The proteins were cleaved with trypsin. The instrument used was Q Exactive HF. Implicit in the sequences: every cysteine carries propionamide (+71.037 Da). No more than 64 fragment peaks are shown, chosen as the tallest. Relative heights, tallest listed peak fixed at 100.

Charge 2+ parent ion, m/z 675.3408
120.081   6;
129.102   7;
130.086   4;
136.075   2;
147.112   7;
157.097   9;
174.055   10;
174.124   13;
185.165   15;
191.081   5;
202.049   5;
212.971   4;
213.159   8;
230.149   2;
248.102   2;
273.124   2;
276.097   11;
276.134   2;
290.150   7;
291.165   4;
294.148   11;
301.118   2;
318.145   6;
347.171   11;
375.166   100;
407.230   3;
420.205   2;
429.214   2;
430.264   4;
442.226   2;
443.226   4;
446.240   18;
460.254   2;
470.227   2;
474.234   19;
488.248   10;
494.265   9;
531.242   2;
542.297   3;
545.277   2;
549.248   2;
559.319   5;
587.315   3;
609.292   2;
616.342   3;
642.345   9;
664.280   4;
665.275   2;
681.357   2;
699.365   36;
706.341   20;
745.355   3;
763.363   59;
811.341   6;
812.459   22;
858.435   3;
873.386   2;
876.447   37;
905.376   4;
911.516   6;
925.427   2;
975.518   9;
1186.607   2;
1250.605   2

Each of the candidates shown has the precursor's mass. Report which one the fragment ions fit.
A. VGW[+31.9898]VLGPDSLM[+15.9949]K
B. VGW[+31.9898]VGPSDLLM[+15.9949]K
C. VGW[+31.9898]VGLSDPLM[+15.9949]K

A: VGW[+31.9898]VLGPDSLM[+15.9949]K. Matched b and y ions by option: 14 for A, 9 for B and 10 for C.

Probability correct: 0.90
Peak assignments: 129.102 a2, 130.086 y1-NH3, 147.112 y1, 157.097 b2, 185.165 VL-CO internal, 213.159 VL internal, 230.149 y2-CH4SO, 248.102 GW[+31.9898]-CO internal, 276.097 GW[+31.9898] internal, 290.150 W[+31.9898]V-CO internal, 294.148 y2, 318.145 W[+31.9898]V internal, 347.171 a3, 375.166 b3, 407.230 y3, 430.264 y4-CH4SO, 446.240 a4, 474.234 b4, 488.248 GW[+31.9898]VL internal, 494.265 y4, 559.319 a5, 587.315 b5, 609.292 y5, 642.345 y6-CH4SO, 699.365 y7-CH4SO, 706.341 y6, 745.355 y7-H2O, 763.363 y7, 858.435 y8-H2O, 876.447 y8, 911.516 y9-CH4SO, 975.518 y9, 1186.607 y11-CH4SO, 1250.605 y11